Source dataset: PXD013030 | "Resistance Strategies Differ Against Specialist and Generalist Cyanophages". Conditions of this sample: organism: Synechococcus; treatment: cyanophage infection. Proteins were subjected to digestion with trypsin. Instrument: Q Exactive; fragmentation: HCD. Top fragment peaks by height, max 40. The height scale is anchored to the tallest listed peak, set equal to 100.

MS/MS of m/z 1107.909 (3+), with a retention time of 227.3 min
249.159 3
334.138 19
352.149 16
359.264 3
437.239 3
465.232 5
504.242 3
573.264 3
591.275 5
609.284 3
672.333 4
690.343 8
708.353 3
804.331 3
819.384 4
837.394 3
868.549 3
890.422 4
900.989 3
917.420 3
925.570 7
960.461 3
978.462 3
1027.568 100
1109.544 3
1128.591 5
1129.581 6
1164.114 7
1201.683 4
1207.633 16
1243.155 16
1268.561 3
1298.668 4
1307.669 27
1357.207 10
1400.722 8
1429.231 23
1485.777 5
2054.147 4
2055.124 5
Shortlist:
* TSYLGSVEASASDPRPPEYIFEGPGELLLVK (confidence 90%)
Precursor neutral mass: 3320.705 Da; Order not fixed by the main ion series: T1-Y3, S12-D13, P14-R15, P16-I20, F21-E22, P24-L28, L29-K31
Identified fragments: 359.264 = y3+, 868.549 = y8+, 925.570 = y9+, 1201.683 = y11+, 900.989 = y16++, 2054.147 = y18+, 1027.568 = y18++, 1128.591 = y20++, 1164.114 = y21++, 1207.633 = y22++, 1243.155 = y23++, 1307.669 = y24++, 1357.207 = y25++, 1400.722 = y26++, 1429.231 = y27++, 1485.777 = y28++, 352.149 = b3+, 465.232 = b4+, 609.284 = b6+, 708.353 = b7+, 837.394 = b8+, 1268.561 = b13+, 1298.668 = y24-H2O++, 334.138 = b3-H2O+, 504.242 = b5-H2O+, 591.275 = b6-H2O+, 690.343 = b7-H2O+, 819.384 = b8-H2O+, 890.422 = b9-H2O+, 437.239 = a4+